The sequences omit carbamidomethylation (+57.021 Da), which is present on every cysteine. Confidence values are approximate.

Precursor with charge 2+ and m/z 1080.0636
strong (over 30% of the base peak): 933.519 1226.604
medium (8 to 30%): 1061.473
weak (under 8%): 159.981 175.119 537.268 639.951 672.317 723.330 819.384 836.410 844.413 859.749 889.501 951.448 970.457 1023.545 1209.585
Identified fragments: [(175.119, "y1 +R"), (844.413, "y7")]
Shortlist:
1. APQPGPAQPRSVQGQRCPAR with an M+1 precursor, probability 30%

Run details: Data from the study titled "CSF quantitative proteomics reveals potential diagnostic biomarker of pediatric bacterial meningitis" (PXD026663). organism=Homo sapiens. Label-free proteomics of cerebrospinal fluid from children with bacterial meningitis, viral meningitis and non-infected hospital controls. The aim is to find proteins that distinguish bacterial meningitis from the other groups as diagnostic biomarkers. The sample: material: cerebrospinal fluid. Protein cleavage by trypsin. Source instrument: Q Exactive. Where isotope peaks gave a fragment's charge, it was converted to its singly charged m/z.